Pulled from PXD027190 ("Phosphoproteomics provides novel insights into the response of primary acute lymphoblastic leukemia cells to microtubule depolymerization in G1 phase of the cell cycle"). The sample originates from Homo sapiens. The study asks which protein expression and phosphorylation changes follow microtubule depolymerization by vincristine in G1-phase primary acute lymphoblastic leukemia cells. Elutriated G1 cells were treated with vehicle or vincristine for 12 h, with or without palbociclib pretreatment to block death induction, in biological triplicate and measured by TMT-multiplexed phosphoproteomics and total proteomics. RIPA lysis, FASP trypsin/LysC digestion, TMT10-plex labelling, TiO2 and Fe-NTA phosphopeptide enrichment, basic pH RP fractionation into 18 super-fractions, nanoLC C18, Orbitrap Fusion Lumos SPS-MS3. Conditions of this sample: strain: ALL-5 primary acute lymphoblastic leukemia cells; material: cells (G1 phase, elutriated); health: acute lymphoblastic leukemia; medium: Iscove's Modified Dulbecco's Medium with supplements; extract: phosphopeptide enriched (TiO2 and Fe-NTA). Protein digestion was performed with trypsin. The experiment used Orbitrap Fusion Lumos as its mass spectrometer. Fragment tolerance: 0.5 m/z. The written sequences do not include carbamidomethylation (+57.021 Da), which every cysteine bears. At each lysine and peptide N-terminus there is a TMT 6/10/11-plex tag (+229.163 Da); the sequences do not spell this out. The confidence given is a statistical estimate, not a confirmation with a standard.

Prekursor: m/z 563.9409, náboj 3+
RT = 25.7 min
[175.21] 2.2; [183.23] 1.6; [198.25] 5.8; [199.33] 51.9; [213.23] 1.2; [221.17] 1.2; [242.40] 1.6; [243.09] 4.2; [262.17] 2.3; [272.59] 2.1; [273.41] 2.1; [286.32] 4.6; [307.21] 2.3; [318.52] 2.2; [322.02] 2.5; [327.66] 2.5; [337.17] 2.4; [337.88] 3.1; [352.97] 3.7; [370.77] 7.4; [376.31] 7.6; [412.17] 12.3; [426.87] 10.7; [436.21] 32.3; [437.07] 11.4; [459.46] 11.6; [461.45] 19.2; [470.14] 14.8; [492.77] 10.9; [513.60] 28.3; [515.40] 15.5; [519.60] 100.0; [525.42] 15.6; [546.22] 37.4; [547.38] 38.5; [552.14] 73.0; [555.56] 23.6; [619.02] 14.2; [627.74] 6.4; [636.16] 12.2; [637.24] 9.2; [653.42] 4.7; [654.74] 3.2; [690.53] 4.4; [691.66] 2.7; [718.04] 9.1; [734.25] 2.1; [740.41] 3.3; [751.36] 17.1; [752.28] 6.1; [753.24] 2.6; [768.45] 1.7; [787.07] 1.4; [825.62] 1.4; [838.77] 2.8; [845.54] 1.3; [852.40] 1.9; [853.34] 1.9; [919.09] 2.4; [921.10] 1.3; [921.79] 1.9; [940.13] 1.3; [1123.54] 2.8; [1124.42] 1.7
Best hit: ILS(+79.97)QSTDSLNM(+15.99)R
Posterior probability: 0.85
Next best: ILSQS(+79.97)TDSLNM(+15.99)R, probability 0.15
Localization is not certain.
Molecular formula: C63[13C]4H118N18[15N]O27PS
Theoretical neutral mass: 1688.8007 Da
Mass error: +0.1 ppm
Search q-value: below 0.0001
Organism: Homo sapiens
Observed mass: 1688.801 Da
Stretches of unproven order: I1-S5, T6-L9
Fragment assignments for the leading candidate:
ion	m/z
y(1)	175.21
y(2)	322.02
y(3)	436.21
y(7)	852.40
y(7)++	426.87
b(9)++	627.74
b(4)-H3PO4	653.42
b(5)-H3PO4	740.41
b(8)-H2O	1123.54
b(9)-H2O++	619.02
b(6)-H2O++ or y(8)-H2O++	461.45
y(8)++ or b(6)++	470.14
b(3)-H3PO4 or y(9)-H2O++	525.42
y(5) or b(10)-H3PO4++	636.16
y(6) or b(4)	751.36
y(3) isotope	437.07
b(8)-H2O isotope	1124.42